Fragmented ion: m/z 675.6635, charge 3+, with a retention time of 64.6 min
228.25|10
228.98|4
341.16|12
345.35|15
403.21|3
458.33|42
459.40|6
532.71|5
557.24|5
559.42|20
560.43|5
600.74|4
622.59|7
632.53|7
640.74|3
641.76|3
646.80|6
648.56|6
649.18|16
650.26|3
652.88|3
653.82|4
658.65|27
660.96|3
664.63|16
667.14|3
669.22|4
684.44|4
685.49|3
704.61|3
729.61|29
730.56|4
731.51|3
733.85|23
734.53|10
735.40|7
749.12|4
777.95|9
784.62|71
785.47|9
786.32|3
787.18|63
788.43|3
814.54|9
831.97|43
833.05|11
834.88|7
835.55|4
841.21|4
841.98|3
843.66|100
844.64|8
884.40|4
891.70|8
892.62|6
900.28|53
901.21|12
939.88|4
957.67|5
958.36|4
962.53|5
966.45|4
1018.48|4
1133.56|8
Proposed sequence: NQWQQEGFDYAVTLPTK (0.99)
Modifications: none
Elemental formula: C92H133N23O29
Theoretical neutral mass: 2023.9640 Da
Precursor mass error: +2.3 ppm
Matched intensity: 42%
Backbone bonds with an ion: 9 of 16
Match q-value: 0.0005
Protein match: Pyruvate:ferredoxin oxidoreductase (SAMN02745229_01393, A0A1M5XY24)
Observed mass: 2023.969 Da
Order not shown by the fragments: N1-Q4, Q5-E6, G7-F8, P15-K17
Ion assignments:
228.25|10 [unknown]
228.98|4 [unknown]
341.16|12 [unknown]
345.35|15 [y3+]
403.21|3 [unknown]
458.33|42 [y4+]
459.40|6 [y4+ isotope]
532.71|5 [unknown]
557.24|5 [b4+]
559.42|20 [y5+]
560.43|5 [y5+ isotope]
600.74|4 [unknown]
622.59|7 [unknown]
632.53|7 [unknown]
640.74|3 [unknown]
641.76|3 [unknown]
646.80|6 [unknown]
648.56|6 [unknown]
649.18|16 [b10++]
650.26|3 [unknown]
652.88|3 [unknown]
653.82|4 [unknown]
658.65|27 [y6+]
660.96|3 [unknown]
664.63|16 [unknown]
667.14|3 [unknown]
669.22|4 [unknown]
684.44|4 [b11++]
685.49|3 [unknown]
704.61|3 [unknown]
729.61|29 [y7+]
730.56|4 [y7+ isotope]
731.51|3 [unknown]
733.85|23 [b12++]
734.53|10 [unknown]
735.40|7 [unknown]
749.12|4 [unknown]
777.95|9 [unknown]
784.62|71 [b13++]
785.47|9 [unknown]
786.32|3 [unknown]
787.18|63 [unknown]
788.43|3 [unknown]
814.54|9 [b6+]
831.97|43 [b14-H2O++]
833.05|11 [unknown]
834.88|7 [unknown]
835.55|4 [unknown]
841.21|4 [b14++]
841.98|3 [unknown]
843.66|100 [unknown]
844.64|8 [unknown]
884.40|4 [unknown]
891.70|8 [unknown]
892.62|6 [unknown]
900.28|53 [unknown]
901.21|12 [unknown]
939.88|4 [unknown]
957.67|5 [unknown]
958.36|4 [unknown]
962.53|5 [unknown]
966.45|4 [unknown]
1018.48|4 [b8+]
1133.56|8 [b9+]

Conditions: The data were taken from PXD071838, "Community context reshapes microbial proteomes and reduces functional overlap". Pellets sonicated, supernatant proteins enriched with StrataClean beads; SDS-PAGE lanes cut and in-gel digested (pairwise pellets: S-Trap plus basic pH RP fractionation). C18 nanoLC 100 min gradient, CID on LTQ Orbitrap, Orbitrap Velos Pro or Orbitrap Elite. Peptides were produced with trypsin as the protease. Fragmentation method: CID. Low-resolution MS/MS; allow 0.5 m/z on fragment masses.